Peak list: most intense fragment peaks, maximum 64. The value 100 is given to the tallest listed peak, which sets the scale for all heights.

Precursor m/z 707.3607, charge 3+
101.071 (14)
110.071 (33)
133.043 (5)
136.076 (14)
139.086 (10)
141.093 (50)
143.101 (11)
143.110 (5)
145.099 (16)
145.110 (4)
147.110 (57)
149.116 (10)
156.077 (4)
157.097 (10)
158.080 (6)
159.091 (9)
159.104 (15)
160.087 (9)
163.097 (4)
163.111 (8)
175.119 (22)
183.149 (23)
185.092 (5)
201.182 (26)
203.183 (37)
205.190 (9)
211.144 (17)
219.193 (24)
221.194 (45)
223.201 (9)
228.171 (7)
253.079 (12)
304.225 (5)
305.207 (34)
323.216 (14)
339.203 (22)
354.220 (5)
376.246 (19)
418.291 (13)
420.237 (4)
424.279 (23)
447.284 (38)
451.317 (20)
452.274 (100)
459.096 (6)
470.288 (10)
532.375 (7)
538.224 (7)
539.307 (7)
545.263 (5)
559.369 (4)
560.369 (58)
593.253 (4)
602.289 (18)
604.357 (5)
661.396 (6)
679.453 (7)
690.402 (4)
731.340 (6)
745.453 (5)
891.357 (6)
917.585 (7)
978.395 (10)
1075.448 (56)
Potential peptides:
  (itraq8)-AAIFPLQPSC(cam)EGPTGDR (prob. 0.99)
Mods: an iTRAQ 8-plex tag on the N-terminus and carbamidomethylation on C10; Molecular formula: C85[13C]7H146N25[15N]O29S; Mass error: -3.4 ppm; Intensity explained: 29%; Cleavages seen: 11 of 16; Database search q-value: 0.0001; From protein: Peptidase M3A/M3B catalytic domain-containing protein (C7M84_019277, A0A3R7PE80); Residues: 413-429; Organism: Penaeus vannamei; Precursor neutral mass: 2119.060 Da; Specificity: one end was not made by the enzyme; Order not fixed by the main ion series: F4-L6, P13-D16
Peak identities:
ion	m/z
y1	175.119
y5	545.263
y6	602.289
y7	731.340
y8	891.357
y9	978.395
y10	1075.448
y10^2+	538.224
b1	376.246
b2	447.284
b3	560.369
b6	917.585
y11-18^2+	593.253
a3	532.375
int(PLQ)	339.203
immonium Q	101.071
immonium C(cam)	133.043

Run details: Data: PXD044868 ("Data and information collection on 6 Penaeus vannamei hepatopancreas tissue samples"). The sample originates from Penaeus vannamei. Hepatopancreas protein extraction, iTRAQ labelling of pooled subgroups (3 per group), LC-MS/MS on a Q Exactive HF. Experimental condition: material: hepatopancreas; treatment: white spot syndrome virus infection; time: 12 h post infection. Protein cleavage by trypsin. Run on Q Exactive HF.